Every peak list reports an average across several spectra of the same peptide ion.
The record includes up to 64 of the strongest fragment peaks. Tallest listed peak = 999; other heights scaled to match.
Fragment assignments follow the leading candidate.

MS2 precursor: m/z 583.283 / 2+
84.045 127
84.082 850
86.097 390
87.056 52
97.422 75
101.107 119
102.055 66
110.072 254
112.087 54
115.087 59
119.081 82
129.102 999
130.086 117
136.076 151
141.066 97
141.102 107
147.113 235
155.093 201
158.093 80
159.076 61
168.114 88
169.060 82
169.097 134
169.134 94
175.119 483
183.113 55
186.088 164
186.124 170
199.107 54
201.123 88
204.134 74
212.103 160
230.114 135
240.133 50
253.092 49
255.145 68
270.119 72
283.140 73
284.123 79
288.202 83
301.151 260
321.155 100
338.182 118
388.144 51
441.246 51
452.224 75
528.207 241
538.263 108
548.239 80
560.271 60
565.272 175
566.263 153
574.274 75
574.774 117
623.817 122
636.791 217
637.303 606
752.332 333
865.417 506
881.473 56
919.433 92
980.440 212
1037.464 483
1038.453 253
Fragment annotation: 84.08 K-NH3 immonium, 637.30 y5, 865.42 y7, 175.12 y1, 1037.46 y9, 86.10 L/I immonium, 752.33 y6, 301.15 b3, 1038.45 y9 iso1, 980.44 y8, 186.12 b2, 186.09 int. AN, 566.26 y4, 136.08 Y immonium, 169.10 b2-NH3, 101.11 a1, 338.18 y2, 574.77 p-NH3(2+), 321.16 y2-NH3, 168.11 b2-H2O, 158.09 y1-NH3, 284.12 b3-NH3, 452.22 y3, 574.27 p-H2O(2+), 283.14 b3-H2O, 112.09 R-NH3 immonium, 87.06 N immonium
Best hit: KGN[Deamidated]LDANNYR (prob. 80%) or KGN[Deamidated]IDANNYR (prob. 20%)

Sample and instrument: organism=Escherichia coli. Precursor fragmentation: HCD.